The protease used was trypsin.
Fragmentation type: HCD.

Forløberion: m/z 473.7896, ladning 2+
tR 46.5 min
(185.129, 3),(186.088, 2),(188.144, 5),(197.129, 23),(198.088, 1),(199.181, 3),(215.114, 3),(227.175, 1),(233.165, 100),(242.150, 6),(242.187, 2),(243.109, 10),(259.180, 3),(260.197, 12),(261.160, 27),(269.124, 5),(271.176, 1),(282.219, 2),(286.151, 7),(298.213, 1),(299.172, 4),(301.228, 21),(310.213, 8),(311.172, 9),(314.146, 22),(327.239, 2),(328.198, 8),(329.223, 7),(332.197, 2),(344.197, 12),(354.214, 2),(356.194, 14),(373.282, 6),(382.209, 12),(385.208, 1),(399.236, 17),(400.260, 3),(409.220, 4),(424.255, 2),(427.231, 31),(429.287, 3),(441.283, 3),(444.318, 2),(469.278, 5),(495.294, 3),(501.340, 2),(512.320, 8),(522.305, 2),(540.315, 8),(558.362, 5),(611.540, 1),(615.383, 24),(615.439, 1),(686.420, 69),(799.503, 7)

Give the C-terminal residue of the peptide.
Lysine, symbol K.

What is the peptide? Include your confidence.
FLAGGGALIK [99%]

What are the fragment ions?
185.129 [int. LA], 186.088 [int. AGG], 199.181 [int. LI-CO], 227.175 [int. LI], 233.165 [a2], 242.150 [int. LAG], 242.187 [y2-H2O], 243.109 [int. AGGG], 260.197 [y2], 261.160 [b2], 298.213 [int. ALI], 299.172 [int. LAGG], 332.197 [b3], 373.282 [y3], 400.260 [y9 2+], 444.318 [y4], 501.340 [y5], 558.362 [y6], 615.383 [y7], 686.420 [y8], 799.503 [y9]

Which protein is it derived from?
Cell shape-determining protein MreB (mreB-1, Q8KEY5), residues 285 to 294.

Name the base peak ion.
The identity of the m/z 233.165 peak is a2: the first 2 residues (FL), charge 1+, minus CO.